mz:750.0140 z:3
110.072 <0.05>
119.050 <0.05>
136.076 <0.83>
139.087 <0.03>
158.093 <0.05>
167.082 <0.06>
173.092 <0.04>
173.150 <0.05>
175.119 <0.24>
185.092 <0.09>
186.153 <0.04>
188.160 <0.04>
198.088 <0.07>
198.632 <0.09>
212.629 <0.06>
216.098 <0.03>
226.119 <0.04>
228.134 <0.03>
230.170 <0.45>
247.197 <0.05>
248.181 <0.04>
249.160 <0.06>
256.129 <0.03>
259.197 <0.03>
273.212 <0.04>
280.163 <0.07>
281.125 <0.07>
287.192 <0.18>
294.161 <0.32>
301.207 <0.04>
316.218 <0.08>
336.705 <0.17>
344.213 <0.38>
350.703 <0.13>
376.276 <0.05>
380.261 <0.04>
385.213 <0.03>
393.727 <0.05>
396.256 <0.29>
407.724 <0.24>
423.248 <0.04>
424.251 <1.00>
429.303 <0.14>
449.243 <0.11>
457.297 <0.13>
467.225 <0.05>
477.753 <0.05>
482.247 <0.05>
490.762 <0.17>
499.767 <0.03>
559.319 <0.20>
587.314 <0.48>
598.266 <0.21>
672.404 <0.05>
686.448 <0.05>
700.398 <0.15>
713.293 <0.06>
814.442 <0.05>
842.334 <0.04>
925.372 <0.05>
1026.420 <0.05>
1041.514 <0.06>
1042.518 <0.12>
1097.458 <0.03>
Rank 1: (tmt)-GHYLNTTAATM(ox)EDMYER
How sure: 99%
Elemental formula: C92[13C]4H147N24[15N]O33S2 | Theoretical neutral mass: 2247.0139 Da | Matched intensity: 69% | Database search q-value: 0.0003 | Source protein: Ribulose bisphosphate carboxylase large chain (rbcL, Q4G3F4) | Position in protein: 241-257 | Protein's organism: Emiliania huxleyi | Observed mass: 2247.020 Da
Peak annotations:
424.251 b2
136.076 imm. Y
587.314 b3
230.170 cleaved tag
294.161 b3++
396.256 a2
407.724 b5++
175.119 y1
598.266 y4
559.319 a3
287.192 b1
700.398 b4
350.703 b4++
449.243 b6-H2O++
198.088 internal NT-H2O
212.629 b2++
713.293 y5
1026.420 y8-CH4SO
925.372 y7-CH4SO
814.442 b5
110.072 imm. H
467.225 y3
158.093 y1-NH3
672.404 a4
842.334 y6
173.092 internal TA
228.134 internal LN
216.098 internal NT
259.197 a1
1097.458 y9-CH4SO
499.767 b7-H2O++

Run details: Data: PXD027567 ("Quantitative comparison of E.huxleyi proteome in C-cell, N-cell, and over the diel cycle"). This sample is of Emiliania huxleyi origin. Peptides were produced with trypsin as the protease. Tandem mass spectra were obtained on Q Exactive HF by means of HCD fragmentation.